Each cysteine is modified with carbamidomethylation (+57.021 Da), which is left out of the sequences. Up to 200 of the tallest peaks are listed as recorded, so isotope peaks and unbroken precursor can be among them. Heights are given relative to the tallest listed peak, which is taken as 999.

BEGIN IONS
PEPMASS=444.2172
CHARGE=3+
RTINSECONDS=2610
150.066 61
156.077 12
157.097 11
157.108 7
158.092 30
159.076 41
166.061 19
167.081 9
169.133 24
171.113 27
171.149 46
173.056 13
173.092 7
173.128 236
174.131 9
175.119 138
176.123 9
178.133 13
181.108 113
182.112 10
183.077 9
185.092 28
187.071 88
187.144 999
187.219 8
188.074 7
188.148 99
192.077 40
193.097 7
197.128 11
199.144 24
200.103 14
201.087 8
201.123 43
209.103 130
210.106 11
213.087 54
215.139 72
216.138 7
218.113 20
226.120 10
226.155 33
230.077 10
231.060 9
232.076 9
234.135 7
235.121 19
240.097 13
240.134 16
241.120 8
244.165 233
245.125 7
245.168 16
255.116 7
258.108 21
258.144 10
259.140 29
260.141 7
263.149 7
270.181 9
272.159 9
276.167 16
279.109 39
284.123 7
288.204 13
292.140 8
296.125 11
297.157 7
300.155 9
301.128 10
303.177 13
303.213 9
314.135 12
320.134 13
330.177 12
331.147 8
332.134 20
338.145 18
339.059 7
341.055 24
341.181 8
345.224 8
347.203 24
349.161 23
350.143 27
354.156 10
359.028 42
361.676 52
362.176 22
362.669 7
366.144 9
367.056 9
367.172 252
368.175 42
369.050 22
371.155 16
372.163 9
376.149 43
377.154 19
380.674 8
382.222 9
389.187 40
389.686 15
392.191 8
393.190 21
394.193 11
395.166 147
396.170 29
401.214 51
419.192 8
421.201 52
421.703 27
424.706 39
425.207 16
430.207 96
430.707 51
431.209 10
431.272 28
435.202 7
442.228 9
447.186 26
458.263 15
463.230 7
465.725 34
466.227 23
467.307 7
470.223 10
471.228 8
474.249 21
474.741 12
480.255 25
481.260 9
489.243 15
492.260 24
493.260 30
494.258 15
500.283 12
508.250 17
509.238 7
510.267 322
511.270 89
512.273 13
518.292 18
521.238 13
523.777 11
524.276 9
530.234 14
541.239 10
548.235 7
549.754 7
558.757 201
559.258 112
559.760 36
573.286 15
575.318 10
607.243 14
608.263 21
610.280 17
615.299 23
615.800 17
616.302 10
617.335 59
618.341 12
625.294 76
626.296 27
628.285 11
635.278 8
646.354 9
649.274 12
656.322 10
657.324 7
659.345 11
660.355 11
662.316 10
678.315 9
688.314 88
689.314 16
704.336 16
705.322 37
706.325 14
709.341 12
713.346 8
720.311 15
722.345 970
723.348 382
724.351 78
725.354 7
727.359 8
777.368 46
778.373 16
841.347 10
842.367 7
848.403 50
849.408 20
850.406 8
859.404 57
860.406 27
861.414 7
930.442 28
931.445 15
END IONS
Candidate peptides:
#1 TLGEAHPDYATR: 99%
Modifications: none; Formula: C57H87N17O20; Theoretical neutral mass: 1329.6313 Da; Error: -1.2 ppm; Share of listed intensity explained: 70%; Cleavages seen: 11 of 11; Protein match: TPR domain protein (SPO1186, Q5LU72); Position in protein: 308-319; Precursor neutral mass: 1329.630 Da; Stretches of unproven order: none
Assigned peaks:
y1 +R	175.119
y2 +T	276.167
y3 +A	347.203
y4 +Y	510.267
y5 +D	625.294
y6 +P	722.345
y6^2	361.676
y7 +H	859.404
y7^2	430.207
y8 +A	930.442
y8^2	465.725
y10^2 +GE	558.757
y11^2 +L	615.299
b2 +TL	215.139
b3 +G	272.159
y1-H2O	157.108
y1-NH3	158.092
y2-NH3	259.140
y3-NH3	330.177
y4-H2O	492.260
y5-NH3	608.263
y6-H2O	704.336
y6-NH3	705.322
y7-H2O^2	421.201
y9-H2O^2	521.238
y10-H2O^2	549.754
b2-H2O	197.128
a2	187.144
a3	244.165
internal GE-CO	159.076
internal LG	171.113
internal AT	173.092
internal AH-CO	181.108
internal EA-H2O	183.077
internal PD-CO	185.092
internal GE	187.071
internal EA	201.087
internal AH	209.103
internal PD	213.087
internal HP	235.121
internal GEA-H2O	240.097
internal GEA	258.108
internal LGE	300.155
internal EAH-H2O	320.134
internal EAH	338.145
internal HPD	350.143
internal PDY	376.149
internal GEAH	395.166
internal EAHP	435.202
internal PDYA	447.186
internal PDYAT	548.235
y1 isotope	176.123
internal AH-CO isotope	182.112
internal GE isotope	188.074
a2 isotope	188.148
internal AH isotope	210.106
a3 isotope	245.168
y2-NH3 isotope	260.141
y6^2 isotope	362.176
internal PDY isotope	377.154
internal GEAH isotope	396.170
y7-H2O^2 isotope	421.703
y7^2 isotope	430.707
y7^2 2nd isotope	431.209
y8^2 isotope	466.227
y4 isotope	511.270
y4 2nd isotope	512.273
y10^2 isotope	559.258
y10^2 2nd isotope	559.760
y11^2 isotope	615.800
y11^2 2nd isotope	616.302
y5 isotope	626.296
y6-NH3 isotope	706.325
y6 isotope	723.348
y6 2nd isotope	724.351
y6 3rd isotope	725.354
y7 isotope	860.406
y7 2nd isotope	861.414
y8 isotope	931.445

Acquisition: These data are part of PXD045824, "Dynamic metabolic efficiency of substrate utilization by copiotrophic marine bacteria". The study covers Alteromonas macleodii and Ruegeria pomeroyi DSS-3. Recorded for this sample: strain: DSS-3; material: cells; medium: acetate. The peptides come from proteins digested with trypsin. Instrument used: Orbitrap Fusion.